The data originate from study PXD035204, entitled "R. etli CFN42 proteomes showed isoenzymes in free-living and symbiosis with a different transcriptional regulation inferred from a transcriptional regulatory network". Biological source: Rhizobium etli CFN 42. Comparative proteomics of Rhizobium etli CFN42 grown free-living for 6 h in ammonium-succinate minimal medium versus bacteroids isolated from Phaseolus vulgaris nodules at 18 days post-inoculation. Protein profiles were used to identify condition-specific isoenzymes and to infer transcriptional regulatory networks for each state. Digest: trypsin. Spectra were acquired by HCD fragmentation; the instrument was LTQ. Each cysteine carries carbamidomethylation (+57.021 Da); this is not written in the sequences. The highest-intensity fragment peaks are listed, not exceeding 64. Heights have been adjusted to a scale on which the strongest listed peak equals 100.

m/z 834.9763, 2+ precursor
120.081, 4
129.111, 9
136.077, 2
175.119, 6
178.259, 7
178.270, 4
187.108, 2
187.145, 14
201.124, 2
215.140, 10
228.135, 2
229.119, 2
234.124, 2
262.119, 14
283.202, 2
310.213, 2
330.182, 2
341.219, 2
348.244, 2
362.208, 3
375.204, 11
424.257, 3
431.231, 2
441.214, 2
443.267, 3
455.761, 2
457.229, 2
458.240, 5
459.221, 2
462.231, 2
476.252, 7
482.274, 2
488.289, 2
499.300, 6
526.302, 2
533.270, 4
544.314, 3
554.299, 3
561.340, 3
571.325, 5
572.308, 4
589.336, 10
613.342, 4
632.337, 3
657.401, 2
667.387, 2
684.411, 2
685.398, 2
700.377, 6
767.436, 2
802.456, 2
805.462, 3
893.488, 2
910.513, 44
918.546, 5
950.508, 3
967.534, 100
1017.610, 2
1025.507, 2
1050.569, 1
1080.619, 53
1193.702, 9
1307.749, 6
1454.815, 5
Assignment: TIFNLLGPLSNPAGVR (almost certain)
Formula: C76H125N21O21 | Precursor mass error: +1.3 ppm | Protein's organism: Rhizobium etli
Ions assigned: immonium F (120.08); y1 (175.12); a2 (187.15); int(LS) (201.12); b2 (215.14); int(NL) (228.14); int(FN-28) (234.12); int(FN) (262.12); int(NLL) (341.22); b3 (362.21); int(IFN) (375.20); y9(2+) (455.76); b4-18 (458.24); b4-17 (459.22); b4 (476.25); y5-17 (482.27); int(IFNL) (488.29); y5 (499.30); a5 (561.34); b5-18 (571.33); b5-17 (572.31); b5 (589.34); y6 (613.34); b6-18 (684.41); b6-17 (685.40); y7 (700.38); y9-17 (893.49); y9 (910.51); y10-17 (950.51); y10 (967.53); y11 (1080.62); y12 (1193.70); y13 (1307.75); y14 (1454.82)